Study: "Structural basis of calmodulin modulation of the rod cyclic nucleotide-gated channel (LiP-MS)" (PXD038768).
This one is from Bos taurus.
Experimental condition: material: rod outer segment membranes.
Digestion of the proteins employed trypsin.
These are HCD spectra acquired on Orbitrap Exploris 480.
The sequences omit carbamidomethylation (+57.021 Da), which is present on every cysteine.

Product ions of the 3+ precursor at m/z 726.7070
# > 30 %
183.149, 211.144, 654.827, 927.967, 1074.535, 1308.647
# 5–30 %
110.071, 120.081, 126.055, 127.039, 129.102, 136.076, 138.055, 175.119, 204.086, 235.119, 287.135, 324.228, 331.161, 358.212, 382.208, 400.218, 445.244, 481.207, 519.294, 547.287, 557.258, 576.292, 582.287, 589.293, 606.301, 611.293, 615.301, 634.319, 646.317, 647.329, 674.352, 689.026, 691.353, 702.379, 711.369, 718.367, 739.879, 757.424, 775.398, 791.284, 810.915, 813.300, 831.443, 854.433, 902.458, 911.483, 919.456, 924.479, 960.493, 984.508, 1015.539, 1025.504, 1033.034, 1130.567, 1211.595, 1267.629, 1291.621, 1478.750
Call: KSDPIQELHDLAEITTPDR (confident)
Elemental formula: C93H152N26O34
Intensity explained: 16%
Backbone bonds with an ion: 10 of 18
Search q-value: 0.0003
From protein: Endoplasmic reticulum resident protein 44 (ERP44, Q3T0L2)
Position in protein: 140-158
Organism: Bos taurus
Termini: one end was not made by the enzyme
Labelled peaks: 110.071 [H immonium], 175.119 [y1], 331.161 [b3], 582.287 [b10++], 589.293 [y5], 634.319 [y11++], 674.352 [b12++], 702.379 [y6], 902.458 [y8], 911.483 [b8], 924.479 [y16++], 1015.539 [y9], 1025.504 [y18++], 1130.567 [y10], 1267.629 [y11]